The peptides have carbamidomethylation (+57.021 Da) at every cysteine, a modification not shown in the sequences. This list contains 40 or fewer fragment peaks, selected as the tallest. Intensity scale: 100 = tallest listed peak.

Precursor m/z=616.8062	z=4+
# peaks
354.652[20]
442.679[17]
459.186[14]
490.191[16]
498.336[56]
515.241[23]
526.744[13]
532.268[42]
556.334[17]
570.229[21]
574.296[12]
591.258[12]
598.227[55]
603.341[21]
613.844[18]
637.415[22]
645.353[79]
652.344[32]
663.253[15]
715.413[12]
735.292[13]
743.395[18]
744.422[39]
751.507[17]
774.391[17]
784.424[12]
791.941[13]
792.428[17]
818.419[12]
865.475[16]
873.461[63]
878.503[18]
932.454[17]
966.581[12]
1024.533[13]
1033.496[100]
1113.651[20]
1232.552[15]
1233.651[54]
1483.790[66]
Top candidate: M[Oxidation]T[Dehydrated]FYGHFVAGEDQESIRPLIR
Certainty: 0.35
Neutral mass: 2463.196 Da
What each peak is: 498.336 [y4] | 526.744 [b9^2+] | 556.334 [y9^2+] | 598.227 [b5] | 613.844 [y10^2+] | 637.415 [y5-NH3] | 735.292 [b6] | 791.941 [y14^2+] | 865.475 [y15^2+] | 966.581 [y8-NH3] | 1483.790 [y13]

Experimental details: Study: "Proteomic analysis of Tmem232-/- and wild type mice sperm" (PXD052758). The sample material stems from Mus musculus. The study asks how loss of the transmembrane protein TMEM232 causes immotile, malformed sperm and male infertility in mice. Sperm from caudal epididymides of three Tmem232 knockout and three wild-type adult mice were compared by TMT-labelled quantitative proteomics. The sample: material: sperm from caudal epididymis; time: 8 weeks old; multiplexed genotypes: Tmem232 knockout and wild type. Digestion: trypsin. The instrument used was timsTOF Pro. These are deconvoluted peaks, so an ion of higher charge, the precursor included, can appear at its 1+ m/z.